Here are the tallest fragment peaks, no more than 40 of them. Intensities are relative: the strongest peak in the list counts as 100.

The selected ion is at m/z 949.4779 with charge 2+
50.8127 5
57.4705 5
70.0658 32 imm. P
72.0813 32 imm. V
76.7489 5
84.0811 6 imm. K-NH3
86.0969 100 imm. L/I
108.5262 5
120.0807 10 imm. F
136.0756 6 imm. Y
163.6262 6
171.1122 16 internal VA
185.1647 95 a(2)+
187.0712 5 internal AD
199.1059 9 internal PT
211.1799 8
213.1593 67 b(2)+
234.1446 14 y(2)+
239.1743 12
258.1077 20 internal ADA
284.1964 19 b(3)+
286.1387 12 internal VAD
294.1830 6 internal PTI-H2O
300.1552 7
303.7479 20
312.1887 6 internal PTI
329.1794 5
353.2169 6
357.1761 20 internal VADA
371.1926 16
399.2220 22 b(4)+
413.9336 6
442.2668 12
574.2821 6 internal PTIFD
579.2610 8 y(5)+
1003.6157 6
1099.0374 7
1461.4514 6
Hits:
1. IVADAPTIFDYLSEESK (prob. 0.90)
Modified residues: none
Theoretical neutral mass: 1896.9357 Da
Precursor error: +2.9 ppm
Matched intensity: 79%
Cleavages seen: 5 of 16
Protein match: Histidine--tRNA ligase (hisS, A0ABN9YIN2)
Residues: 232-248
Order not fixed by the main ion series: I1-V2, A5-L12, S13-E15, S16-K17

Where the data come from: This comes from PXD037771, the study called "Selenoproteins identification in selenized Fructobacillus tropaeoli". The sample was taken from Fructobacillus tropaeoli. Conditions of this sample: strain: CRL 2034; material: cell-free extract; medium: MRSf; time: 24 h growth; extract: size-exclusion chromatography selenium peak fraction, trypsin digest. The proteins were cleaved with trypsin. The fragmentation method was HCD, and the measurements were made on Q Exactive HF.